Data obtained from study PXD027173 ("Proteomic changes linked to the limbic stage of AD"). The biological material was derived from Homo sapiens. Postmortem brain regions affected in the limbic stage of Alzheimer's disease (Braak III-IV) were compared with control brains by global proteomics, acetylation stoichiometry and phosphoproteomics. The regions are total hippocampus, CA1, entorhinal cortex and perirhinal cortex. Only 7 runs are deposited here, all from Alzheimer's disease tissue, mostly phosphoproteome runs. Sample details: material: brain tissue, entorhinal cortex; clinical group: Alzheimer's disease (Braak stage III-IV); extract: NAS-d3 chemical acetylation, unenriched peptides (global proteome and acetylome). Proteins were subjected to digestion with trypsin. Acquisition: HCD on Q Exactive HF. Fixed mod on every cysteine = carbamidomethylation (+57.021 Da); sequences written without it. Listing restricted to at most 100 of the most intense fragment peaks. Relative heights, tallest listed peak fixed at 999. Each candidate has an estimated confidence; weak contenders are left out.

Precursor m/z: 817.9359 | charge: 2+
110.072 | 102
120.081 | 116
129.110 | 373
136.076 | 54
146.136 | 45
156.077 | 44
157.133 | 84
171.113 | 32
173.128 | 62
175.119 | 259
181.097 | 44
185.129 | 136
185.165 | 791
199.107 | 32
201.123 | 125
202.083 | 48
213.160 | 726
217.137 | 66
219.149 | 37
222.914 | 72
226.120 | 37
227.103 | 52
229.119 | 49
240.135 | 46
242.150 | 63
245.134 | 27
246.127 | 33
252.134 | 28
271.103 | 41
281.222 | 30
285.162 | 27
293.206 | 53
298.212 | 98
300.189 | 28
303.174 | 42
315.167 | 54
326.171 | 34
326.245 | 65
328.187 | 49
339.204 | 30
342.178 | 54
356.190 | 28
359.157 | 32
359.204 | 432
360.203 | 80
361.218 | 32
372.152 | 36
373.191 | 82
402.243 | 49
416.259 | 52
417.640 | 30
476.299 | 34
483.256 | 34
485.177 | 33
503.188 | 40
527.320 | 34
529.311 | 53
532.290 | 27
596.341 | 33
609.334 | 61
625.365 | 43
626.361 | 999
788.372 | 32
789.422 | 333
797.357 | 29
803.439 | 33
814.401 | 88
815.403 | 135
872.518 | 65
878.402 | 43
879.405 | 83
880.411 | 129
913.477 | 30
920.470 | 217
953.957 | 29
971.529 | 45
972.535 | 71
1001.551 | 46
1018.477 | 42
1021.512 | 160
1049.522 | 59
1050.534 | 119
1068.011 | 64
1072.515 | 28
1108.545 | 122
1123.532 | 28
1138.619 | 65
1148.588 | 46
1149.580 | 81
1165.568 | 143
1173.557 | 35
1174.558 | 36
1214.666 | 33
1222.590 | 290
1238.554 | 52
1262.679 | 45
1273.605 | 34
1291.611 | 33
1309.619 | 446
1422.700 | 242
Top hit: IVLSGGSTMYPGLPSR (confidence 0.99)
Modified residues: none | Calculated mass: 1633.8498 Da | Matched intensity: 58% | Protein's organism: Homo sapiens | Observed mass: 1633.857 Da | Specificity: one end was not made by the enzyme
Identified fragments: imm(Y) (136.076) | internal GL (171.113) | internal LS-CO (173.128) | y1 (175.119) | a2 (185.165) | internal LS (201.123) | internal SGG (202.083) | b2 (213.160) | internal LSGG (315.167) | b3 (326.245) | y3-NH3 (342.178) | y3 (359.204) | b6 (527.320) | y5 (529.311) | b7-H2O (596.341) | y6-NH3 (609.334) | y6 (626.361) | y7 (789.422) | y8 (920.470) | y9 (1021.512) | y10 (1108.545) | y11 (1165.568) | y12 (1222.590) | y13-H2O (1291.611) | y13 (1309.619) | y14 (1422.700)